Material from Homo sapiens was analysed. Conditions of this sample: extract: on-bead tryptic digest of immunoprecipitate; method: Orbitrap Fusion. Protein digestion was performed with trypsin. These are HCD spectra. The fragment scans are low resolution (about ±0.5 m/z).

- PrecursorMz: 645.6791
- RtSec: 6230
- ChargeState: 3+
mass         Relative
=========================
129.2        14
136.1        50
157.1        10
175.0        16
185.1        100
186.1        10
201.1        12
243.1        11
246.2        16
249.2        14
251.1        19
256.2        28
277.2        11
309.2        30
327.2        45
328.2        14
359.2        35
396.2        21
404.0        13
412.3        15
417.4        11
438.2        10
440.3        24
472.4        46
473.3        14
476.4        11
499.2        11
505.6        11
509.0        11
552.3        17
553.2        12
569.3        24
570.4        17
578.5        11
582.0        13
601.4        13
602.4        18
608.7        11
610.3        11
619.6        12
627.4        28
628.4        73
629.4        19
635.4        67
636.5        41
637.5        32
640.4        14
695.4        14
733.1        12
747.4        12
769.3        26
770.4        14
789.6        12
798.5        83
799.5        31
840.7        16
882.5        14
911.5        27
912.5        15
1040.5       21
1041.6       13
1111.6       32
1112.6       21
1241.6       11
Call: (ac)-AAAPTQIEAELYYLIAR - 0.99
Formula: C89H139N21O27
Cleavages seen: 12 of 16
Source protein: Bromodomain and WD repeat-containing protein 3 (BRWD3, Q6RI45)
Protein positions: 2-18
Species: Homo sapiens
Observed mass: 1934.015 Da
Residues whose order the peaks leave open: A1-A2, P4-I7
Interpreted peaks: 185.1 -> b(2); 798.5 -> y(6); 635.4 -> y(5); 136.1 -> immonium Y; 472.4 -> y(4); 359.2 -> y(3); 1111.6 -> y(9); 799.5 -> y(6)+i; 256.2 -> b(3); 911.5 -> y(7); 569.3 -> b(11)^2; 1040.5 -> y(8); 1112.6 -> y(9)+i; 246.2 -> y(2); 840.7 -> y(14)^2; 175.0 -> y(1); 912.5 -> y(7)+i; 473.3 -> y(4)+i; 695.4 -> b(7); 1041.6 -> y(8)+i; 157.1 -> a(2) or y(1)-18